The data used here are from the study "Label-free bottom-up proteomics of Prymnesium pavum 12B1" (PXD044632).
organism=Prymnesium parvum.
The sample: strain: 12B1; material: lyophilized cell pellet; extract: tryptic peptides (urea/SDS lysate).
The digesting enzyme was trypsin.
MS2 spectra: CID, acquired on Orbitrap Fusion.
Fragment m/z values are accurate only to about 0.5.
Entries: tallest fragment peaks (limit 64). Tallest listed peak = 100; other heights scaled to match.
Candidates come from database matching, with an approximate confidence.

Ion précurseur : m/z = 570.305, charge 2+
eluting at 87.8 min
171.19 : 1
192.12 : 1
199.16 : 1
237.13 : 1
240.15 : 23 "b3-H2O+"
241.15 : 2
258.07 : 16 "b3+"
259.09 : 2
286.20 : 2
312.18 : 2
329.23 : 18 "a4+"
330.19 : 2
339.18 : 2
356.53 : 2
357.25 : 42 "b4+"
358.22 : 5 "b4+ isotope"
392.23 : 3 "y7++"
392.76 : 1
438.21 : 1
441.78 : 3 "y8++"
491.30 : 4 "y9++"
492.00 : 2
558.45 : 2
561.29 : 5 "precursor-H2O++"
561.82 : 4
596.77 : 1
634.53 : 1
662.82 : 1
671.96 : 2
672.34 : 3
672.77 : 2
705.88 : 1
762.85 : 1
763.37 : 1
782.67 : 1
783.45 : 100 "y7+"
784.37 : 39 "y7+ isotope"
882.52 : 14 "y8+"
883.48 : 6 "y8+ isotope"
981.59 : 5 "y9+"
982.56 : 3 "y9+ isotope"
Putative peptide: ASVVPTFSFGK 0.90
Calculated mass: 1138.6023 Da; Explained intensity: 87%; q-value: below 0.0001; Observed mass: 1138.595 Da